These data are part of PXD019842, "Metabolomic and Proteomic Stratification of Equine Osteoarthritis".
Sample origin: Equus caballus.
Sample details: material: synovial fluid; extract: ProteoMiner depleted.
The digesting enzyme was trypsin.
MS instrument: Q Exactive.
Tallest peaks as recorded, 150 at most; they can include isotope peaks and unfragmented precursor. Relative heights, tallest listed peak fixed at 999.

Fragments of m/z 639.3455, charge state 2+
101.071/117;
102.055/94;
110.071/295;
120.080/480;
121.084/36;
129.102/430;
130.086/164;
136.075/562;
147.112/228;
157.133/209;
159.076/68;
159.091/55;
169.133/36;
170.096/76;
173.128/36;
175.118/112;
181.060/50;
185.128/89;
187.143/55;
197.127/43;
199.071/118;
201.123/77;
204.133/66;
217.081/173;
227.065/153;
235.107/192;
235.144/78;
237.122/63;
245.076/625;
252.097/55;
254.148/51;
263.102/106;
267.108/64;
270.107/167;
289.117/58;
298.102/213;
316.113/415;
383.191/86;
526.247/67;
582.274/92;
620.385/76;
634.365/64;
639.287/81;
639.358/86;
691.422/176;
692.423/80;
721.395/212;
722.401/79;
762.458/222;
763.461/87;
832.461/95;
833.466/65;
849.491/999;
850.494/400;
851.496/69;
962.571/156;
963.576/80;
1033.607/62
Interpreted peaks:
y1 +K 147.112
y5 620.385
y6 +A 691.422
y7 +A 762.458
y8 +S 849.491
y9 +I 962.571
y10 +A 1033.607
b2 +ED 245.076
b3 +A 316.113
y1-18 129.102
y1-17 130.086
y8-17 832.461
b2-18 227.065
b3-18 298.102
a1 102.055
a2 217.081
internal-AI-28 157.133
internal-SA 159.076
internal-IS-28 173.128
internal-AI 185.128
internal-IS 201.123
imm F 120.080
imm F 13C 121.084
y6 13C 692.423
y7 13C 763.461
y8-17 13C 833.466
y8 13C 850.494
y8 13C2 851.496
y9 13C 963.576
Top candidate: EDAISAAFRGLK 0.99
PTMs: none
Theoretical neutral mass: 1276.6776 Da
Precursor mass error: -0.9 ppm
Cleavages seen: 7 of 11
Measured neutral mass: 1276.676 Da